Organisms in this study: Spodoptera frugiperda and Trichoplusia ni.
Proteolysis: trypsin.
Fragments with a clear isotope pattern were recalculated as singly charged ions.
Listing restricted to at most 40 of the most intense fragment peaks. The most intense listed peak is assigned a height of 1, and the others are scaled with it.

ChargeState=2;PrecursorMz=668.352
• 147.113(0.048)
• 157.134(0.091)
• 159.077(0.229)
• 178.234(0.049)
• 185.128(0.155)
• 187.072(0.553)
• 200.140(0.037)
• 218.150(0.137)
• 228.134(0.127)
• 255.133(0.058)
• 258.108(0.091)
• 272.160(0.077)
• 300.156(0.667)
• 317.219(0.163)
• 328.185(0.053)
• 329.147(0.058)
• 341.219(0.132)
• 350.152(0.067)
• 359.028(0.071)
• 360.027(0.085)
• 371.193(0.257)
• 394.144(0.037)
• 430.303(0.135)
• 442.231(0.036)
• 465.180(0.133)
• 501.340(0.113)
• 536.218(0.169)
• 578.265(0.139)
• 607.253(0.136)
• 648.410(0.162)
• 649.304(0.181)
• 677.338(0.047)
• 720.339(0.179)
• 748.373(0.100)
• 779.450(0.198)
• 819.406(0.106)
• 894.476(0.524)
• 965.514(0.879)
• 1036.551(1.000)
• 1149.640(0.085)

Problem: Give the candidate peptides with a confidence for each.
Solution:
1. DALAADMFALVAK 0.99

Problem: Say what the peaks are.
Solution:
y1	147.11
y2	218.15
y3	317.22
y4	430.30
y5	501.34
y6	648.41
y7	779.45
y8	894.48
y9	965.51
y10	1036.55
y11	1149.64
b2	187.07
b3	300.16
b4	371.19
b5	442.23
y2-H2O	200.14
a2	159.08
a3	272.16
int. AL-CO	157.13
int. AL	185.13
int. AAD	258.11
int. MFA	350.15
int. DMF	394.14
int. ADMF	465.18